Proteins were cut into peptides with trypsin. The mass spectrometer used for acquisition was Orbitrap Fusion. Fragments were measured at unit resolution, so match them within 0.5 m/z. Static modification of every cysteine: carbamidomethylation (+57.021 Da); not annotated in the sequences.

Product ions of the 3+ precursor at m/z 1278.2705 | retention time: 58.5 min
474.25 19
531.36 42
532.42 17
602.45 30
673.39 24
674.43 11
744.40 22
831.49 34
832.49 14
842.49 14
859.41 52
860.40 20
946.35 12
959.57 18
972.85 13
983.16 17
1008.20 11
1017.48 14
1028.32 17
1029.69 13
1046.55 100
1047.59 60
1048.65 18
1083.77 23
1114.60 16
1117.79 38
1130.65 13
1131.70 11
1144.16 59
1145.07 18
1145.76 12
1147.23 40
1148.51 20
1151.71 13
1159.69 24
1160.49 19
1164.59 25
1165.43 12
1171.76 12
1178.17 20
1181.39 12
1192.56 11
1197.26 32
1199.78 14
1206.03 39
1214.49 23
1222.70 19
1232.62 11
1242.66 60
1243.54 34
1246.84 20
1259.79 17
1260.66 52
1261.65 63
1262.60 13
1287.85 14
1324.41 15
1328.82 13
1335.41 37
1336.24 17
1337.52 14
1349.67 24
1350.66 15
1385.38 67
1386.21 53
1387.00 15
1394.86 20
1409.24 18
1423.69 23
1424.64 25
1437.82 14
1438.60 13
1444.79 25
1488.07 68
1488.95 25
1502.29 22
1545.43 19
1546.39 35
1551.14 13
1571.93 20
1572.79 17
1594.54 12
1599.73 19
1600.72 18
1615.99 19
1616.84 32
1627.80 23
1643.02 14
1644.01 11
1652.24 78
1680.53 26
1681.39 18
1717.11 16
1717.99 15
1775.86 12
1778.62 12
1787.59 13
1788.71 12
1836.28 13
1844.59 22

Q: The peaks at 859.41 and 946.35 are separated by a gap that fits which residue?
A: A gap of 86.94 fits serine (S), residue mass 87.03.

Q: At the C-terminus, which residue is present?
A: It is lysine (K).

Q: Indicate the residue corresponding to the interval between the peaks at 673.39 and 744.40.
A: Subtraction gives 71.01, which matches the residue mass of alanine (A) (71.04).

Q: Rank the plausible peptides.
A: GTNQPFDVSAFNASYSDSGLFGFYTISQSAAAGDVIK
P(correct): 99%
Not ruled out: none close

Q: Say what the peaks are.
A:
* 1046.55 = y11
* 1652.24 = b32²⁺
* 1488.07 = y29²⁺
* 1385.38 = b26-H2O²⁺
* 1242.66 = y24²⁺
* 1047.59 = y11 isotope
* 859.41 = b8
* 1260.66 = y13
* 531.36 = y5
* 1206.03 = b23²⁺
* 1117.79 = y22²⁺
* 1335.41 = y26²⁺
* 831.49 = y9
* 602.45 = y6
* 1680.53 = b33²⁺
* 1424.64 = y14 isotope
* 1164.59 = b11
* 1159.69 = y12
* 673.39 = y7
* 1349.67 = b13
* 1423.69 = y14
* 1627.80 = y16
* 744.40 = y8
* 860.40 = b8 isotope
* 1571.93 = b30-H2O²⁺
* 474.25 = y4
* 1545.43 = b29²⁺
* 1599.73 = b15
* 1600.72 = b15 isotope
* 959.57 = y10
* 532.42 = y5 isotope
* 1717.11 = y33²⁺
* 1350.66 = b13 isotope
* 832.49 = y9 isotope
* 1017.48 = b10
* 1437.82 = b27²⁺
* 1337.52 = b25²⁺
* 1328.82 = b25-H2O²⁺
* 1787.59 = b35²⁺
* 946.35 = b9
* 1165.43 = b11 isotope
* 674.43 = y7 isotope

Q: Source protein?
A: Ubiquinol-cytochrome c reductase core protein 2 (UQCRC2, A0A3Q2HD59), residues 316 to 352 (other genes whose proteins hold it: 1).

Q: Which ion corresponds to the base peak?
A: Ion: y11. m/z: 1046.55. Corresponds to the last 11 residues (SQSAAAGDVIK), charge 1+.